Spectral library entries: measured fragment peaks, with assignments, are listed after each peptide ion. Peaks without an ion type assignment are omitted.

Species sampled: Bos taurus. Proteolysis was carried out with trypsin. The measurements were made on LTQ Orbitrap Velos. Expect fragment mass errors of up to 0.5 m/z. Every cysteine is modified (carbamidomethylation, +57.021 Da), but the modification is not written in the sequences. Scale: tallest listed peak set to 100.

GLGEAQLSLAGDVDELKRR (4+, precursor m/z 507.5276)
	470.7 = 3 "b10++"
	544.5 = 55 "y9++"
	556.4 = 4 "b6"
	557.8 = 12 "y15+++"
	572.5 = 3 "y4"
	580.0 = 31 "y10++"
	614.1 = 23 "y17-H2O+++ or y17-NH3+++"
	619.9 = 100 "y17+++"
	636.6 = 24 "y11++"
	669.4 = 3 "b7"
	680.1 = 15 "y12++"
	736.7 = 12 "y13++"
	756.4 = 2 "b8"
	836.2 = 6 "y15++"
	869.5 = 4 "b9"
Match confidence: 99%

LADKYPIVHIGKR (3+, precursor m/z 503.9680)
	272.2 = 22 "a3"
	441.9 = 20 "b8-H2O++"
	460.5 = 95 "y8++"
	473.5 = 94 "y4"
	474.5 = 37 "y4 M+1"
	541.7 = 100 "y9++"
	610.5 = 47 "y5"
Match confidence: 99%